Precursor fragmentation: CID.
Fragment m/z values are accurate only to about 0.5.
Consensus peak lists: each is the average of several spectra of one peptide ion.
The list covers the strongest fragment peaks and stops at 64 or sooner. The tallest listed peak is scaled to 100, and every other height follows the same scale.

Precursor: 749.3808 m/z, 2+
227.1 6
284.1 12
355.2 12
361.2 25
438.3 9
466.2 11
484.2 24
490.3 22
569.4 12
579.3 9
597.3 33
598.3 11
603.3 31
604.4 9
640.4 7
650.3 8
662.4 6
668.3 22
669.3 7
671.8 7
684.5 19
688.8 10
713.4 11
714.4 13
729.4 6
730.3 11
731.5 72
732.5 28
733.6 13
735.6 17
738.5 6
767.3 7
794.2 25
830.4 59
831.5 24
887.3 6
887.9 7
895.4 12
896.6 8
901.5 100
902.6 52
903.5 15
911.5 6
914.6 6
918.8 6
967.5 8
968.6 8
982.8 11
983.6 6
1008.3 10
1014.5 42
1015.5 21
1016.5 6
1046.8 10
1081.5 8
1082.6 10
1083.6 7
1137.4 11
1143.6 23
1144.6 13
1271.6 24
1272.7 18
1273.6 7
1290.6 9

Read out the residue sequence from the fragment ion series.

The 2+ precursor ion, m/z 749.3808, has neutral mass 1496.747 Da.

y ions read from the C-terminal end; the starting point is water plus a proton (19.018):
y? 361.2: +342.2 = perhaps R + W (order unknown)
y? 490.3: +129.1 = E
y? 603.3: +113.0 = L/I
y? 731.5: +128.2 = K/Q
y? 830.4: +98.9 = V
y? 901.5: +71.1 = A
y? 1014.5: +113.0 = L/I
y? 1143.6: +129.1 = E
y? 1271.6: +128.0 = perhaps K/Q, or A + G (order unknown)
Subtract the last y ion from the whole peptide (MH+): 226.2 = perhaps E + P, or L/I + L/I (order unknown)

b ions read from the N-terminal end; the starting point is a proton (1.007):
b2 227.1: +226.1 = perhaps E + P, or L/I + L/I (order unknown)
b3 284.1: +57.0 = G
b4 355.2: +71.1 = A
b5 484.2: +129.0 = E
b6 597.3: +113.1 = L/I
b7 668.3: +71.0 = A
b8 767.3: +99.0 = V
b9 895.4: +128.1 = K/Q

Combined: [226.1]GAELAV(K/Q)LE[342.2]. These steps give only the mass of each gap. L stands for leucine or isoleucine, which have the same mass.

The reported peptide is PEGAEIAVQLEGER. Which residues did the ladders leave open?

- PE: calculated 226.095, observed 226.1
- GER: calculated 342.165, observed 342.2
The peptide's calculated mass is 1496.747 Da.

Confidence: 99%
Fragment matches: 901.5 y8+, 731.5 y6+, 830.4 y7+, 902.6 y8+ isotope, 1014.5 y9+, 597.3 b6+, 603.3 y5+, 732.5 y6+ isotope, 361.2 y3+, 484.2 b5+, 831.5 y7+ isotope, 1271.6 y12+, 1143.6 y10+, 490.3 y4+, 668.3 b7+, 1015.5 y9+ isotope, 1272.7 y12+ isotope, 1144.6 y10+ isotope, 714.4 y6-NH3+, 895.4 b9+, 355.2 b4+, 284.1 b3+, 713.4 y6-H2O+, 598.3 b6+ isotope, 466.2 b5-H2O+, 604.4 y5+ isotope, 579.3 b6-H2O+, 650.3 b7-H2O+, 896.6 b9+ isotope, 669.3 b7+ isotope, 767.3 b8+, 640.4 a7+, 227.1 b2+